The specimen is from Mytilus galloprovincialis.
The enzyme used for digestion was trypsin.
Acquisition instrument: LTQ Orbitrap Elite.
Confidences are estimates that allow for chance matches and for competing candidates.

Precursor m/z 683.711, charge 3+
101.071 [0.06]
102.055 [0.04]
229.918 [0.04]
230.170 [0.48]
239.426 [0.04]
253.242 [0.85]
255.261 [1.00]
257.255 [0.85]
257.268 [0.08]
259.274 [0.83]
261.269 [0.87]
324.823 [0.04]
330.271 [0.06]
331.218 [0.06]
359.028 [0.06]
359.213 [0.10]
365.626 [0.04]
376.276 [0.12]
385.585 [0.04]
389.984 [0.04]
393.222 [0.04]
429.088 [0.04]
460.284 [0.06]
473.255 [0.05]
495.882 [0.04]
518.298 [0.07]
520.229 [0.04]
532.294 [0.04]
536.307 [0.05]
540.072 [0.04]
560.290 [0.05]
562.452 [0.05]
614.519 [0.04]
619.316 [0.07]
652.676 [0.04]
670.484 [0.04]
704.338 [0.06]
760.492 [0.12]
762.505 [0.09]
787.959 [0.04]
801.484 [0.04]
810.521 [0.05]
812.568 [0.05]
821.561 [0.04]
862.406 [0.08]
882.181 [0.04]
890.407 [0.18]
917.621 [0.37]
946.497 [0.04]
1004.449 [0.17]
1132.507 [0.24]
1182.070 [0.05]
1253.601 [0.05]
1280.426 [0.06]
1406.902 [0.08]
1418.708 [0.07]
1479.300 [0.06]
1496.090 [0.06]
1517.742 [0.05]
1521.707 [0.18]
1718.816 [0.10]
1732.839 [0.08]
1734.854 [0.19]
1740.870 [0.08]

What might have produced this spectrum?
[+229.1629]-ENSSGGENQPSK[+229.1629]K[+229.1629]
Estimated probability: 0.99

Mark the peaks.
101.071 imm. Q; 102.055 imm. E; 230.170 cleaved tag; 331.218 a1; 359.213 b1; 376.276 y1; 473.255 b2; 532.294 a3; 560.290 b3; 704.338 b5; 862.406 a7; 890.407 b7; 917.621 y4; 1004.449 b8; 1132.507 b9

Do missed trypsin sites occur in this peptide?
Missed sites: 1, after K12.

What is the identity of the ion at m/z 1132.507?
Ion b9 is the peak at m/z 1132.507: the first 9 residues (ENSSGGENQ), charge 1+.

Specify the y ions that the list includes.
y1 and y4.